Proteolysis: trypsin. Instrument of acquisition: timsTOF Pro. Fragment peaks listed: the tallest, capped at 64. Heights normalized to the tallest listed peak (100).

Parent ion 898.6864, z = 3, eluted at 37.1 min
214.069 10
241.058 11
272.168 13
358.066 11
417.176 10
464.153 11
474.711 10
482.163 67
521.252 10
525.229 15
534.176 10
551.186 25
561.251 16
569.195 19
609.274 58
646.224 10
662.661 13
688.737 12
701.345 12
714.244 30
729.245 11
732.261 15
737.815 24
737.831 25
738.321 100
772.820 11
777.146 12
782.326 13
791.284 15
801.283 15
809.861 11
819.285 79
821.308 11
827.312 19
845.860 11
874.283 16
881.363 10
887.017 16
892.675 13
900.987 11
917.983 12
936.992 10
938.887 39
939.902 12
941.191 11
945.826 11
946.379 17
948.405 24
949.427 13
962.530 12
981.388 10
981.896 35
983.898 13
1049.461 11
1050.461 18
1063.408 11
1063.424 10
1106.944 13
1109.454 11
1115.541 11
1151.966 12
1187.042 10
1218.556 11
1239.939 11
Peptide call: C[Pyro-carbamidomethyl]PPGSSYSPC[Carbamidomethyl]GSPC[Carbamidomethyl]PATC[Carbamidomethyl]SSLNDPR
Chance of being right: 40%
Also possible: another sequence or form (confidence 60%)
Measured neutral mass: 2693.037 Da
Fragment ions: b2 at 241.058 | y2 at 272.168 | b5-H2O at 464.153 | y8^2 at 474.711 | b5 at 482.163 | y9^2 at 525.229 | b6-H2O at 551.186 | b6 at 569.195 | y11^2 at 609.274 | y6 at 701.345 | b7-H2O at 714.244 | b7 at 732.261 | y13^2 at 737.815 | y14-NH3^2 at 772.820 | b8-H2O at 801.283 | b8 at 819.285 | precursor-H2O^3 at 892.675 | y8 at 948.405 | y18^2 at 981.896 | y9 at 1049.461 | y19^2 at 1063.424 | y20^2 at 1106.944